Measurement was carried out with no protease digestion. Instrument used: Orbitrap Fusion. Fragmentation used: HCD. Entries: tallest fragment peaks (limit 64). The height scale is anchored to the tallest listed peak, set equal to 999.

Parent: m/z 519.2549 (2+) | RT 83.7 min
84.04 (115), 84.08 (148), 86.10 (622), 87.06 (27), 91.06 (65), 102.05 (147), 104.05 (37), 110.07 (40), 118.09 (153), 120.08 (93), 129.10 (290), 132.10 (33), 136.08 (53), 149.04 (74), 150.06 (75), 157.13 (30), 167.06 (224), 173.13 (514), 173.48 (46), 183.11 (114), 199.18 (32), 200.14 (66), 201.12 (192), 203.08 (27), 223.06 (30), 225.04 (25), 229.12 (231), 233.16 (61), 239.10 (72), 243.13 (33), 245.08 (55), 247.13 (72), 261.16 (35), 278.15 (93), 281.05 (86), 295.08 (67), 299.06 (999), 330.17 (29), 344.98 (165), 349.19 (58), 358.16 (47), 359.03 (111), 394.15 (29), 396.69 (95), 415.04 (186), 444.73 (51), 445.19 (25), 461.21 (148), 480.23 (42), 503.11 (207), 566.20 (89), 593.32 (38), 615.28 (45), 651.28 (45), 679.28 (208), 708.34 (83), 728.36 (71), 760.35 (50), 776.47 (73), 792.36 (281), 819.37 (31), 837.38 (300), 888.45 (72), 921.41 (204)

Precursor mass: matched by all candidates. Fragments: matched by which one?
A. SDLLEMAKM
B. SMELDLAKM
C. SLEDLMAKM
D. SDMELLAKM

Best fit: C
A count of matched b and y ions gives 7 for A, 7 for B, 13 for C and 6 for D.

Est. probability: 0.99
Peak annotations: y1 +M = 150.06; y2 +K = 278.15; y3 +A = 349.19; y4 +M = 480.23; y5 +L = 593.32; y6 +D = 708.34; y7 +E = 837.38; b2 +SL = 201.12; b3 +E = 330.17; b4 +D = 445.19; b7 +LMA = 760.35; b8 +K = 888.45; b8^2 = 444.73; y7-H2O = 819.37; b2-H2O = 183.11; a2 = 173.13; int LED = 358.16; immonium E-H2O = 84.04; immonium K-NH3 = 84.08; immonium L/I = 86.10; immonium E = 102.05; immonium M = 104.05